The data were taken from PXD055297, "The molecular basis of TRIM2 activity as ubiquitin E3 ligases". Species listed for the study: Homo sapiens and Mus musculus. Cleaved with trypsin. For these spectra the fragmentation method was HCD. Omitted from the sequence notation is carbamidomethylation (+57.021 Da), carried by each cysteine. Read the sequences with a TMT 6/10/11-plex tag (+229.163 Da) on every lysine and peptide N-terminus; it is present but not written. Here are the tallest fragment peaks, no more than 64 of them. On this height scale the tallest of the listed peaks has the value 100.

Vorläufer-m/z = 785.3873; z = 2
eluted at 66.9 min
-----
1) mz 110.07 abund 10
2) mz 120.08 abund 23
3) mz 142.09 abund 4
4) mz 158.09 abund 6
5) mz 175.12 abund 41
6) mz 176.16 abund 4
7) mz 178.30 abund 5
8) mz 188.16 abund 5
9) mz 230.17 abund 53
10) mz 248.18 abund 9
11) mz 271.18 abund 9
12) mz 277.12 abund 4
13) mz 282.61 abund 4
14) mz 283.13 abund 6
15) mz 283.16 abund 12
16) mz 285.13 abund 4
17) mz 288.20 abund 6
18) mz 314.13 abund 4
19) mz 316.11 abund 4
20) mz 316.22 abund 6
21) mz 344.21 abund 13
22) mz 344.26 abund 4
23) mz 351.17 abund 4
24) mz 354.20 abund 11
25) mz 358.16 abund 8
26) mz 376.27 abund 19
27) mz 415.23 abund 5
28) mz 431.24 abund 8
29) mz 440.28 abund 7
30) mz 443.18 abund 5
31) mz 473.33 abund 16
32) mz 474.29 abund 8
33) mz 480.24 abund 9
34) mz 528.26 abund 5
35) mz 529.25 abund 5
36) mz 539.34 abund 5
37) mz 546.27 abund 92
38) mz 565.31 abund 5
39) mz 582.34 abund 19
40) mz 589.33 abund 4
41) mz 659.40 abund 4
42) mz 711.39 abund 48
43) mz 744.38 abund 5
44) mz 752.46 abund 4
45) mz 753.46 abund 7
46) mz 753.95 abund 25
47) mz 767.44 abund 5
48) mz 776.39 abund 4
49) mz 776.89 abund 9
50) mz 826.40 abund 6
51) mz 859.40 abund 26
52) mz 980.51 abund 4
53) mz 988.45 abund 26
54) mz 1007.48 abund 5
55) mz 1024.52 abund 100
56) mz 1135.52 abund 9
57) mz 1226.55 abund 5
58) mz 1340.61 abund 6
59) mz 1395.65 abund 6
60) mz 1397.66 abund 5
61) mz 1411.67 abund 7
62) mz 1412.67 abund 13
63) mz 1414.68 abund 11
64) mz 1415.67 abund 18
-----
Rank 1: NSDPTDEFFLR
Confidence in the match: secure, 99%
Mods: only the fixed ones
Chemical formula: C67[13C]4H105N16[15N]O23
Calculated monoisotopic mass: 1568.7674 Da
Cleavages seen: 9 of 10
Protein: Collagen alpha-3(VI) chain (Col6a3, E9PWQ3)
Measured neutral mass: 1568.760 Da
Residues whose order the peaks leave open: P4-T5
Fragment matches:
y1 175.12
y2 288.20
y4 582.34
y5 711.39
y6 826.40
y8 1024.52
y10 1226.55
b1 344.21
b2 431.24
b3 546.27
b5 744.38
b6 859.40
b7 988.45
b8 1135.52
b10 1395.65
y1-NH3 158.09
y2-NH3 271.18
y4-NH3 565.31
y8-NH3 1007.48
b3-H2O 528.26
b3-NH3 529.25
a1 316.22
p-H2O 2+ 776.39
p-NH3 2+ 776.89
internal EF 277.12
internal DPT 314.13
internal PTDE 443.18
Imm-F 120.08
whole tag 230.17